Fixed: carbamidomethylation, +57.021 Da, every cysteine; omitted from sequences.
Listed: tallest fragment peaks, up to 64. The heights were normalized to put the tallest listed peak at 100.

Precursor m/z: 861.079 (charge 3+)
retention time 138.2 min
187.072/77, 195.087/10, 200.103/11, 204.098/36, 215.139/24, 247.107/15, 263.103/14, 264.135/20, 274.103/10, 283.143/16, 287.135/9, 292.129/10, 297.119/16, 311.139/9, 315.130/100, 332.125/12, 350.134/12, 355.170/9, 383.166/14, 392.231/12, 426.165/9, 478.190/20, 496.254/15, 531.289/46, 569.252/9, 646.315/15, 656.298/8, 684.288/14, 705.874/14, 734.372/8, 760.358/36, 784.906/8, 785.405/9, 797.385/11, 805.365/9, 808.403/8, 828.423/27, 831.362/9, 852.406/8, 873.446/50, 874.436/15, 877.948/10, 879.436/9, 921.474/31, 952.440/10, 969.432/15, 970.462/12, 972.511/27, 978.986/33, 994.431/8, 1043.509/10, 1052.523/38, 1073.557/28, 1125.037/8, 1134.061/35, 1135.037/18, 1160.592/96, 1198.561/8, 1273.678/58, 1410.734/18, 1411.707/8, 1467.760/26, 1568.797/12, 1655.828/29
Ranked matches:
- DAQYFDSVSTGHLSTVLNDNLER (0.99)
Molecular formula: C110H169N31O41
Bonds covered: 18 of 22
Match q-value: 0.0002
From protein: p-GlycoProtein related (pgp-6, Q22656)
Neutral mass: 2580.215 Da
Residues the ladder does not order: D1-A2, N20-R23
Interpreted peaks:
- 315.130: b3
- 1160.592: y10
- 187.072: b2
- 1273.678: y11
- 873.446: y7
- 531.289: y4
- 1052.523: y19(2+)
- 760.358: y6
- 1134.061: y20(2+)
- 978.986: y18(2+)
- 921.474: y17(2+)
- 1655.828: y15
- 1073.557: y9
- 828.423: y15(2+)
- 972.511: y8
- 1467.760: y13
- 478.190: b4
- 264.135: QY-CO internal
- 1410.734: y12
- 297.119: b3-H2O
- 283.143: YF-CO internal
- 646.315: y5
- 705.874: y12(2+)
- 263.103: FD internal
- 383.166: STGH internal
- 332.125: FDS-H2O internal
- 1568.797: y14
- 350.134: FDS internal
- 970.462: y18-NH3(2+)
- 200.103: AQ internal
- 1043.509: y19-H2O(2+)
- 195.087: GH internal
- 877.948: y16(2+)
- 292.129: QY internal
- 805.365: b15(2+)
- 426.165: YFD internal
- 785.405: y14(2+)+i
- 287.135: a3
- 311.139: YF internal
- 1125.037: y20-H2O(2+)
- 734.372: y13(2+)
- 784.906: y14(2+)

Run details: The study covers Caenorhabditis elegans and Homo sapiens. Proteins were digested with trypsin. Spectra were recorded on Q Exactive HF using HCD fragmentation.